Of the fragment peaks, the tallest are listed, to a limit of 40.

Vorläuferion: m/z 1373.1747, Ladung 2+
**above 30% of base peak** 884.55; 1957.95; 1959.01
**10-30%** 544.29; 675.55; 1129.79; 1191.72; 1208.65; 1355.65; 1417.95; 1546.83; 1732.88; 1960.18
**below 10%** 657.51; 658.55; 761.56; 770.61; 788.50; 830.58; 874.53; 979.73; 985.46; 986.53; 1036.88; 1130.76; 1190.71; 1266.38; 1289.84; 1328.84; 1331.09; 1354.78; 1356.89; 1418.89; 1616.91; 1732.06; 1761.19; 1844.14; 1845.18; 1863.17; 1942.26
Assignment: LTLFEALPEGQEGAC(cam)GSTPEEQLLR
Probability correct: 99%
Modified residues: carbamidomethylation on C15
Monoisotopic mass: 2744.3327 Da
Error: +0.8 ppm
Explained intensity: 58%
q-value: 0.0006
Protein's organism: Myxococcus xanthus
Precursor neutral mass: 2744.335 Da
Cleavage: one end was not made by the enzyme
Peak identities:
* 657.51 = b6-H2O
* 658.55 = y5
* 675.55 = b6
* 770.61 = b7-H2O
* 788.50 = b7
* 884.55 = y7
* 979.73 = y18 2+
* 985.46 = y8
* 986.53 = a9
* 1129.79 = y10
* 1130.76 = y10 isotope
* 1266.38 = y23 2+
* 1289.84 = y11
* 1328.84 = b12
* 1417.95 = y13
* 1418.89 = y13 isotope
* 1546.83 = y14
* 1616.91 = b15
* 1732.06 = y16
* 1732.88 = a17
* 1942.26 = b19-NH3
* 1957.95 = y18

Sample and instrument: The sample was obtained from Myxococcus xanthus DK 1622. Proteomics of Myxococcus xanthus colony boundaries formed between wild-type DK1622 and the incompatible immunity mutant ΔMXAN_0049 on agar plates. Cells from the boundary zone are compared with cells from non-boundary interaction zones (DK1622 against DK1622 and ΔMXAN_0049 against ΔMXAN_0049), with three biological replicates each. Colony cells at interaction zone scraped from CTT agar, sonicated in PBS, reduced/alkylated, filter desalted, trypsin in-solution digest, ZipTip C18; nano-LC C18 (Reprosil) 120 min gradient, LTQ Orbitrap Velos Pro, DDA top10 CID. Recorded for this sample: strain: DK1622; material: colony cells from interaction zone; medium: CTT agar (1.5%); pairing: wild type with wild type (non-boundary); genotype: wild type. Peptides were generated by digestion with trypsin. Acquisition details: instrument LTQ Orbitrap Velos, fragmentation CID. Fragment m/z values are accurate only to about 0.5.